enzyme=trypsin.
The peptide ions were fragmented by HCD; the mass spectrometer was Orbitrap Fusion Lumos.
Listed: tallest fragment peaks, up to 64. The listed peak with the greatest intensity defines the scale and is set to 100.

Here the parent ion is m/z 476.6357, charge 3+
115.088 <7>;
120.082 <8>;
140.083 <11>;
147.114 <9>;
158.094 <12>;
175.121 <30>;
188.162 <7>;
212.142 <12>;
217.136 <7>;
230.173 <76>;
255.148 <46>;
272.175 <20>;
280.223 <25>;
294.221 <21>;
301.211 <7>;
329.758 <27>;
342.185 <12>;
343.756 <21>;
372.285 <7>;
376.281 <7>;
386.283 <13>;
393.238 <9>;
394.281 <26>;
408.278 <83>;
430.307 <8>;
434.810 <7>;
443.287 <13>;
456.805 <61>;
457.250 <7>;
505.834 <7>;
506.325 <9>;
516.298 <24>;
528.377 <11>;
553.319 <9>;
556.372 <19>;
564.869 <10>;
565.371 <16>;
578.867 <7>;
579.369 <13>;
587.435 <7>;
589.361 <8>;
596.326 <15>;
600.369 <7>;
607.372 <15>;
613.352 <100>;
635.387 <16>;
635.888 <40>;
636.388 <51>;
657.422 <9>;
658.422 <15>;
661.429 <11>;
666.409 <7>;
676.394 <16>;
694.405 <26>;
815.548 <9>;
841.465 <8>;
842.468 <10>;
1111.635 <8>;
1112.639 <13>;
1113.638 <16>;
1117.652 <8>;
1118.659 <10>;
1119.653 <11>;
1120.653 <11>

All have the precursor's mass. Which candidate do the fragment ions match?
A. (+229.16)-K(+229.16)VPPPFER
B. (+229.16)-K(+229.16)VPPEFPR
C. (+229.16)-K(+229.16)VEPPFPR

Result: C, (+229.16)-K(+229.16)VEPPFPR.

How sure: very strong, 99%
Peaks accounted for: 613.352 -> y(5), 408.278 -> b(3)(2+), 230.173 -> whole tag, 456.805 -> b(4)(2+), 255.148 -> y(2)-17, 175.121 -> y(1), 516.298 -> y(4), 294.221 -> b(1)(2+), 343.756 -> b(2)(2+), 272.175 -> y(2), 596.326 -> y(5)-17, 342.185 -> int(PPF), 158.094 -> y(1)-17, 815.548 -> b(3), 841.465 -> y(7), 120.082 -> imm F, 587.435 -> b(1), 578.867 -> b(6)(2+)